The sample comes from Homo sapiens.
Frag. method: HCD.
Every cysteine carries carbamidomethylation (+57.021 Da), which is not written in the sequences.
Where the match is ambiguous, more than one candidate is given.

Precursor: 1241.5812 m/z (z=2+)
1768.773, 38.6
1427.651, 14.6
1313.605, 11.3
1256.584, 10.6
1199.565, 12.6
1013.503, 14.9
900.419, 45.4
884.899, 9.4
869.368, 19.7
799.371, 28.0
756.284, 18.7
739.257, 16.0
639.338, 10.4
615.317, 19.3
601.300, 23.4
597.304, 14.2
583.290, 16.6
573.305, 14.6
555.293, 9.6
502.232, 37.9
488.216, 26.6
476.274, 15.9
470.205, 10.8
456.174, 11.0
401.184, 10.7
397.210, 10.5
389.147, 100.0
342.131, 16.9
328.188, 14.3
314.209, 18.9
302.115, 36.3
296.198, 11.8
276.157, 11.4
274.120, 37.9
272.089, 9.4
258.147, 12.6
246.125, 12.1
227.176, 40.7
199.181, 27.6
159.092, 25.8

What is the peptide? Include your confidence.
ILSWDVPEDNGGGEITCYSIEK
Conf.: 99%

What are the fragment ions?
389.147: int SWD; 900.419: y(7); 227.176: b(2); 1768.773: y(16); 502.232: int LSWD; 274.120: int SW; 302.115: int WD; 799.371: y(6); 199.181: a(2); 488.216: int SWDV; 159.092: imm. W; 615.317: b(5); 314.209: b(3); 342.131: int PED; 476.274: y(4); 1013.503: y(8); 1427.651: y(13); 597.304: b(5)-H2O; 258.147: y(2)-H2O; 1199.565: y(10); 246.125: int SW-CO; 296.198: b(3)-H2O; 276.157: y(2); 1313.605: y(12); 456.174: int PEDN; 401.184: int WDV; 1256.584: y(11); 639.338: y(5); 884.899: y(16)^2

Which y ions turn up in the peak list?
y2, y4, y5, y6, y7, y8, y10, y11, y12, y13 and y16.

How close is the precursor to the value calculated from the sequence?
Calculated m/z 1241.5758 implies an error of +4.4 ppm.

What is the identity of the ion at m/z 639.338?
The identity of the m/z 639.338 peak is y(5): the last 5 residues (YSIEK), charge 1+.

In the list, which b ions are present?
b2, b3 and b5.